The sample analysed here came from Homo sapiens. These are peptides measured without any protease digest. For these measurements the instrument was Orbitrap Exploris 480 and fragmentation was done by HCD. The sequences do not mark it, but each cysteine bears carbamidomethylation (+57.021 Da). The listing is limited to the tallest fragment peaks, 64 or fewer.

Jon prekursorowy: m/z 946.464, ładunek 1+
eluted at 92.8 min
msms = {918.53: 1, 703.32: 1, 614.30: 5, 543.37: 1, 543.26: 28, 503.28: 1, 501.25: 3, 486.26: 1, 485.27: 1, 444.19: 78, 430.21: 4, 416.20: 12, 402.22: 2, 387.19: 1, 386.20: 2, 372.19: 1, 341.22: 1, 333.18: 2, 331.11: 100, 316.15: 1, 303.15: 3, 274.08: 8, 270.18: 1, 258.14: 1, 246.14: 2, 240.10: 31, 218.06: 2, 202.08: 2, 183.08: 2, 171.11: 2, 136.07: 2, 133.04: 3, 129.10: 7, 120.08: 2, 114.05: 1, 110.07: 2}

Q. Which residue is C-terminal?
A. Leucine or isoleucine, symbol L/I.

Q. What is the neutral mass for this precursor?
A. Mass (neutral) 945.457 Da, computed as (m/z − 1.00728) × 1.

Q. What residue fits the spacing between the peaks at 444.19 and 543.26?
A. The two peaks differ by 99.07; this matches valine (V), residue mass 99.07.

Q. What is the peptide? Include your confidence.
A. (+42.01)-ACGLVASNL - near certain, 99%

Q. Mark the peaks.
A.
- y2, 246.14
- y3, 333.18
- y5, 503.28
- b1, 114.05
- b2, 274.08
- b3, 331.11
- b4, 444.19
- b5, 543.26
- b6, 614.30
- y4-H2O, 386.20
- y4-NH3, 387.19
- y5-H2O, 485.27
- y5-NH3, 486.26
- a4, 416.20
- internal GL, 171.11
- internal SN, 202.08
- internal CG, 218.06
- internal VAS, 258.14
- internal GLV, 270.18
- internal GLVA, 341.22
- internal VASN, 372.19
- internal CGLV, 430.21
- imm(C(cam)), 133.04

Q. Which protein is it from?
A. Galectin-1 (LGALS1, P09382), residues 2 to 10.